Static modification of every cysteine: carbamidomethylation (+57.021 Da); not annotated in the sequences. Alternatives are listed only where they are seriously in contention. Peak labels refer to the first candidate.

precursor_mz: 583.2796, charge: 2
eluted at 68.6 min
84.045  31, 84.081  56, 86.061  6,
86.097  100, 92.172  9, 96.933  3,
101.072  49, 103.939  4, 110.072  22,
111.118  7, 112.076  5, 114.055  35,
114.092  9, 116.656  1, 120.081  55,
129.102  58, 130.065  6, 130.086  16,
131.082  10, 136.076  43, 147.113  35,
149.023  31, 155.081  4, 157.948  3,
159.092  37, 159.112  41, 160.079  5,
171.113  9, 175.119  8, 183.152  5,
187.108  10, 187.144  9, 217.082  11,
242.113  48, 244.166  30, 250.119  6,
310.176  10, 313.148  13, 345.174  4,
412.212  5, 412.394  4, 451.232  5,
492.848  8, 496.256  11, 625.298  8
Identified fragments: y1 +K (147.113), y2 +Y (310.176), y3 +W (496.256), y4 +E (625.298), b1 +(ac)-A (114.055), b2 +Q (242.113), b3 +A (313.148), y1-18 (129.102), y1-17 (130.086), a1 (86.061), Imm-E-18 (84.045), Imm-K-17 (84.081), Imm-Q (101.072), Imm-Y (136.076), Imm-W (159.092)
Ranking: {"(ac)-AQAVEEWYK": "high, 99%"}
Calculated monoisotopic mass: 1164.5451 Da
Bond coverage: 7 of 8
Neutral mass: 1164.545 Da

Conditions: The sample was taken from Arabidopsis thaliana. Recorded for this sample: strain: Col-0; material: roots; treatment: naphthyl acetic acid; dose: 5 µM; time: 3 days after treatment (17 days growth); medium: 0.3x Murashige and Skoog, 1% sucrose, liquid; extract: anti-GFP co-immunoprecipitation of crosslinked microsomes. Proteins were proteolysed with trypsin. Acquisition was done on Q Exactive.